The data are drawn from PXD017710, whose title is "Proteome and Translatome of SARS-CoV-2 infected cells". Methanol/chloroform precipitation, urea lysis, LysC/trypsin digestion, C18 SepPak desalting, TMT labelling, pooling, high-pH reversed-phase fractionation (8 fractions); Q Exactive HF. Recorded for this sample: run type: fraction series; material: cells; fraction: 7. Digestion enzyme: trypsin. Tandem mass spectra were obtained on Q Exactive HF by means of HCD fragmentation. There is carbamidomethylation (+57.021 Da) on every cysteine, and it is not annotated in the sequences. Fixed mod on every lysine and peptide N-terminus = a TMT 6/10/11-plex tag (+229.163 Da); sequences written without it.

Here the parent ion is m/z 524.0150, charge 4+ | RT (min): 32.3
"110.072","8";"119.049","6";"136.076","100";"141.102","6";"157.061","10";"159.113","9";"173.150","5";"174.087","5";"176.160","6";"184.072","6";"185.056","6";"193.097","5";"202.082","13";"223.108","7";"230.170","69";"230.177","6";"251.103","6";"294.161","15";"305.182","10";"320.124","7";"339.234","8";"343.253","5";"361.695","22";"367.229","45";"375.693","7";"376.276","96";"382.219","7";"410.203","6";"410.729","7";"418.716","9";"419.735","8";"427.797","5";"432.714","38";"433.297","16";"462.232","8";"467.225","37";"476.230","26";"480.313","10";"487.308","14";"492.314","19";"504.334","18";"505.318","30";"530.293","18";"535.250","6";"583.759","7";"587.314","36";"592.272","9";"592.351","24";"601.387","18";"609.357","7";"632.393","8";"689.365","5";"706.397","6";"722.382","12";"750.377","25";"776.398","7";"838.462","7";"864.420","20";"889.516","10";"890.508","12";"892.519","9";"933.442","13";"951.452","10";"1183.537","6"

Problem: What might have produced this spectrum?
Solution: HYGYNSYSVSNSEK (prob. 99%)

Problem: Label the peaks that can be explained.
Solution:
376.276	y1 +K
505.318	y2 +E
592.351	y3 +S
706.397	y4 +N
367.229	b1 +H
530.293	b2 +Y
587.314	b3 +G
294.161	b3^2+
750.377	b4 +Y
375.693	b4^2+
864.420	b5 +N
432.714	b5^2+
951.452	b6 +S
476.230	b6^2+
487.308	y2-H2O
689.365	y4-NH3
776.398	y5-NH3
933.442	b6-H2O
467.225	b6-H2O^2+
1183.537	b8-H2O
592.272	b8-H2O^2+
339.234	a1
722.382	a4
174.087	int. NS-CO
184.072	int. NS-H2O
202.082	int. NS
223.108	int. SY-CO
251.103	int. SY
110.072	Imm-H
136.076	Imm-Y
230.170	whole tag

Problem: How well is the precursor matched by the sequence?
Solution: theoretical_mz=524.0140; error=+2.0 ppm.

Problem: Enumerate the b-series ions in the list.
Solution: b1, b2, b3, b4, b5 and b6.

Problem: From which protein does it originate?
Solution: Cathepsin B (CTSB, P07858), residues 224 to 237.